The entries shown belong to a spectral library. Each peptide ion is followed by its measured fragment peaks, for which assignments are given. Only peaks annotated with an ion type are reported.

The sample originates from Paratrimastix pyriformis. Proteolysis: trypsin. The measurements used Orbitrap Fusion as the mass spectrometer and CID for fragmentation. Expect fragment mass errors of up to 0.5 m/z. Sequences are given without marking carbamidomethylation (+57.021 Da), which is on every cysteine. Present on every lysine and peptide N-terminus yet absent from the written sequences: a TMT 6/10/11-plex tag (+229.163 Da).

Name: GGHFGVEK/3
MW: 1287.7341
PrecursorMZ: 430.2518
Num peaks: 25
241.2 158 b3 2+
259.2 30 a1
314.7 236 b4 2+
343.4 999 b5 2+
376.4 345 y1
377.4 34 y1 iso1
392.9 462 b6 2+
404.7 319 y5 2+
424.3 330 prec-H2O 3+
453.3 67 a3
457.3 252 b7 2+
481.3 870 b3
482.2 107 b3 iso1
487.3 50 y2-H2O
488.3 12 y2-H2O iso1
505.4 791 y2
506.4 104 y2 iso1
586.3 83 y3-H2O
604.4 240 y3
605.6 21 y3 iso1
628.3 26 b4
661.4 443 y4
662.5 55 y4 iso1
685.4 44 b5
808.5 30 y5
Conf.: 0.99

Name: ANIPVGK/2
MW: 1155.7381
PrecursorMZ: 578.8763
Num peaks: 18
273.2 29 a1
301.3 69 b1
376.4 28 y1
387.3 21 a2
415.3 286 b2
416.1 22 b2 iso1
433.3 123 y2
500.4 345 a3
528.3 513 b3
529.3 34 b3 iso1
532.4 35 y3
570.3 166 prec-H2O 2+
629.4 999 y4
630.5 67 y4 iso1
724.4 56 b5
742.6 73 y5
781.5 16 b6
856.7 115 y6
Conf.: 0.99

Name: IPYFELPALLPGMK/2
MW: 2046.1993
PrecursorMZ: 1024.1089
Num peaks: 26
315.4 84 a1
343.4 153 b1
376.4 68 y1
507.4 34 y2
661.3 999 y4
662.5 94 y4 iso1
722.6 56 a4
750.5 84 b4
774.5 357 y5
879.5 331 b5
880.5 58 b5 iso1
887.6 98 y6
941.6 41 y7-NH3
958.7 32 y7
964.6 43 a6
992.6 639 b6
1055.7 828 y8
1160.8 66 b8
1169.0 160 y9
1273.8 244 b9
1298.0 113 y10
1387.0 382 b10
1387.9 112 b10 iso1
1445.1 54 y11
1705.1 559 y13
1706.2 197 y13 iso1
Conf.: 0.99

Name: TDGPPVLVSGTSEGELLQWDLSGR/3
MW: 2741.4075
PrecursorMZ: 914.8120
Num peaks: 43
319.3 323 y3
432.2 187 y4
503.2 83 b3
547.2 491 y5
548.3 130 y5 iso1
662.0 99 b12-H2O 2+
726.5 167 b13-H2O 2+
733.3 716 y6
734.4 296 y6 iso1
736.5 67 y13-H2O 2+
754.8 67 b14-H2O 2+
796.4 582 b6
797.5 245 b6 iso1
819.6 225 b15-H2O 2+
828.7 467 b15 2+
843.3 63 y7-H2O
844.3 80 y7-NH3
861.4 775 y7
862.4 395 y7 iso1
885.1 421 b16 2+
932.7 158 b17-H2O 2+
941.9 490 b17 2+
974.4 532 y8
975.4 225 y8 iso1
1005.8 165 b18 2+
1008.6 999 b8
1009.7 588 b8 iso1
1087.7 189 y9
1088.6 114 y9 iso1
1089.6 121 b19-H2O 2+
1095.6 220 b9
1096.8 107 b9 iso1
1098.5 379 b19 2+
1120.9 82 y21 2+
1152.7 72 b10
1156.1 68 b20 2+
1212.6 123 b21 2+
1216.6 89 y10
1217.5 80 y10 iso1
1253.7 165 b11
1273.8 164 y11
1274.7 123 y11 iso1
1469.8 63 b13
Conf.: 0.99

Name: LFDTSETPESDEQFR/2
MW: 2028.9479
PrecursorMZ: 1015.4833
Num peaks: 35
315.4 41 a1
343.4 103 b1
450.4 85 y3
490.3 123 b2
579.2 433 y4
580.3 93 y4 iso1
605.3 884 b3
606.3 41 b3 iso1
677.3 51 y5-NH3
706.4 112 b4
781.2 230 y6
793.3 85 b5
922.5 589 b6
923.6 55 b6 iso1
990.4 54 y8-NH3
991.6 36 y8-NH3 iso1
1006.4 230 prec-H2O 2+
1023.5 162 b7
1024.6 36 b7 iso1
1108.6 344 y9
1109.7 63 y9 iso1
1237.6 115 y10
1249.7 243 b9
1324.6 112 y11
1407.5 54 y12-H2O
1425.7 999 y12
1426.7 148 y12 iso1
1433.6 108 b11-H2O
1451.6 506 b11
1540.7 154 y13
1580.8 208 b12
1669.8 36 y14-H2O
1687.8 330 y14
1688.6 48 y14 iso1
1708.9 41 b13
Conf.: 0.99

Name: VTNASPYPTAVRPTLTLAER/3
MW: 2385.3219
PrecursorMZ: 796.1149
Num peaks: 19
301.2 93 a1
329.2 212 b1
430.3 164 b2
544.3 187 b3
589.3 99 y5
615.3 738 b4
702.4 662 y6 or b5
744.1 579 b12 2+
790.4 223 prec-H2O 3+
843.2 433 y15 2+ or b14 2+
886.7 364 y16 2+
900.6 999 y8
901.7 177 y8 iso1
922.2 342 y17 2+
962.4 376 b7
1039.6 129 y9-NH3
1040.6 103 y9-NH3 iso1
1042.4 328 b8-NH3 or b18 2+
1106.6 532 b19 2+
Conf.: 0.99